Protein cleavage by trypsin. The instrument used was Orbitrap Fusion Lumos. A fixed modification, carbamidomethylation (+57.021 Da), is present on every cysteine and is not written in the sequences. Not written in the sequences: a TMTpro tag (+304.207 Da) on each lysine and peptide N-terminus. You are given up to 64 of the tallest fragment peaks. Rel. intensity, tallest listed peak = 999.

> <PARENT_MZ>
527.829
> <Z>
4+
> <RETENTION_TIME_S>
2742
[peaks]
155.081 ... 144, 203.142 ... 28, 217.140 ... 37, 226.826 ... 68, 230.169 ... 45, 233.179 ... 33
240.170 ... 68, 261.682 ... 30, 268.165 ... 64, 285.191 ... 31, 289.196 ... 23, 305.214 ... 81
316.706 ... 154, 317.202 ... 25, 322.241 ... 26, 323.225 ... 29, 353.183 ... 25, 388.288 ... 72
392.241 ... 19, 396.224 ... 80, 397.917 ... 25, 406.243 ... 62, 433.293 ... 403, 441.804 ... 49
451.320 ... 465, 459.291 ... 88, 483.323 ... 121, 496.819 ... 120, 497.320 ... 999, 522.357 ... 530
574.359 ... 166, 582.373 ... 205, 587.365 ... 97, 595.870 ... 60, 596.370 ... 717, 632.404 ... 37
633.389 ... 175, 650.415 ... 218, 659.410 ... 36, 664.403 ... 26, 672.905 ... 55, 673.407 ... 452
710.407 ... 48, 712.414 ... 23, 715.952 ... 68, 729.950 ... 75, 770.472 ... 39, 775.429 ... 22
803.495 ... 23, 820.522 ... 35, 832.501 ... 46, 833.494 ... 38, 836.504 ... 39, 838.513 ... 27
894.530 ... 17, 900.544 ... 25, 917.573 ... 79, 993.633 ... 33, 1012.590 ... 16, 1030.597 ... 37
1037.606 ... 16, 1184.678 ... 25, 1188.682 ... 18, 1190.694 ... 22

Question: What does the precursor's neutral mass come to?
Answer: The calculation (m/z − 1.00728) × 4 returns 2107.287 Da.

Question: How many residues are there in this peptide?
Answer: The peptide has 11 residues.

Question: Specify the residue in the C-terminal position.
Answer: Lysine, symbol K.

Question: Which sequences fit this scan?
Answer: QKQPTPGIQAK
ID confidence: very strong

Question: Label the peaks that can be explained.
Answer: {"155.081": "int. PG", "261.682": "y2++", "268.165": "int. PGI", "305.214": "tag ion", "353.183": "int. PTPG", "396.224": "int. PGIQ", "433.293": "b2++", "451.320": "y1", "459.291": "y6++", "497.320": "b3++", "522.357": "y2", "587.365": "b5-H2O++", "596.370": "b5++", "632.404": "y3-H2O", "633.389": "y3-NH3", "650.415": "y3", "664.403": "b7-H2O++", "673.407": "b7++", "729.950": "b8++", "803.495": "y5-NH3", "820.522": "y5", "838.513": "y10++", "900.544": "y6-NH3", "917.573": "y6", "993.633": "b3"}

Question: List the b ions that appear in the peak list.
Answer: b2, b3, b5, b7 and b8.

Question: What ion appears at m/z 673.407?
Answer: The peak at m/z 673.407 is the ion b7++, which here means the first 7 residues (QKQPTPG), charge 2+.

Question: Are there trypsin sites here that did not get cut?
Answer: missed=1; after K2.

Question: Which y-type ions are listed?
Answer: y1, y2, y3, y5, y6 and y10.